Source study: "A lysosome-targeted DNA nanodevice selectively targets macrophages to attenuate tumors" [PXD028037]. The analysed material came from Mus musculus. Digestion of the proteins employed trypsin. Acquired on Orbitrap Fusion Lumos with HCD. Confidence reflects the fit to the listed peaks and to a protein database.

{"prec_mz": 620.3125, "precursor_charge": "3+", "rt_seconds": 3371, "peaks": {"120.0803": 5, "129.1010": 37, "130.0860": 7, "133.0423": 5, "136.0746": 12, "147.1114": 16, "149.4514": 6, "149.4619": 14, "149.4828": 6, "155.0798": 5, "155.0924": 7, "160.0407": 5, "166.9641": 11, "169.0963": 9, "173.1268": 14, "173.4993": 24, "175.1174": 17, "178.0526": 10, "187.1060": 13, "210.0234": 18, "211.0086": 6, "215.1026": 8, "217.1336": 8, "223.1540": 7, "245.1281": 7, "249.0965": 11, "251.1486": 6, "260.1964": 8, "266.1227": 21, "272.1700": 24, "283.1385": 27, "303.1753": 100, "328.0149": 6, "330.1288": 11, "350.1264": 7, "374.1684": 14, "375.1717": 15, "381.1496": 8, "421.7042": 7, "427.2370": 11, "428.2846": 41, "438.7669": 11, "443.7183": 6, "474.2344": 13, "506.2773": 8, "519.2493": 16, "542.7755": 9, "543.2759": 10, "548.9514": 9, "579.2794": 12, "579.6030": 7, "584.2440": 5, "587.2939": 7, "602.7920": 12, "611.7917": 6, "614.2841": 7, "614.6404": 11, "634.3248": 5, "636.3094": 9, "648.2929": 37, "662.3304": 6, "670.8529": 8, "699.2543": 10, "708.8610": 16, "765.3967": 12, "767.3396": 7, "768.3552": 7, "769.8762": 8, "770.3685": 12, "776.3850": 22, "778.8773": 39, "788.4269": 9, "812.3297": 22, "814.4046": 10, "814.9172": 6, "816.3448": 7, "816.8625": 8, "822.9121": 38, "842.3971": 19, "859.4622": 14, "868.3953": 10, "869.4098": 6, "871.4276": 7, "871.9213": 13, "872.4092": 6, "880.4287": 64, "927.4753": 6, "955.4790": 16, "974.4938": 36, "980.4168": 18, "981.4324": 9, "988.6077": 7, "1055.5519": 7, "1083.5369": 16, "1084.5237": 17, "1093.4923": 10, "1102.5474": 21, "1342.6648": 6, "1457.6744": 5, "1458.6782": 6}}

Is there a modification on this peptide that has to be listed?
The answer is no.

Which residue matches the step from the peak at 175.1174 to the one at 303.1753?
The step is 128.0579; glutamine (Q) has residue mass 128.0586 and matches it.

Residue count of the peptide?
It has 15 residues.

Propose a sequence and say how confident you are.
VDDLNREIQKETDQR [confident, 99%]

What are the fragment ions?
- 175.1174: y1
- 187.1060: a2
- 215.1026: b2
- 303.1753: y2
- 330.1288: b3
- 421.7042: b7 2+
- 443.7183: y7-H2O 2+
- 519.2493: y4
- 614.6404: parent-NH3 3+
- 648.2929: y5
- 662.3304: b11-NH3 2+
- 708.8610: y11 2+
- 765.3967: y12 2+
- 769.8762: b13-H2O 2+
- 770.3685: b13-NH3 2+
- 776.3850: y6
- 778.8773: b13 2+
- 814.4046: y13-NH3 2+
- 822.9121: y13 2+
- 842.3971: b7
- 871.4276: y14-H2O 2+
- 871.9213: y14-NH3 2+
- 880.4287: y14 2+
- 955.4790: b8
- 1083.5369: b9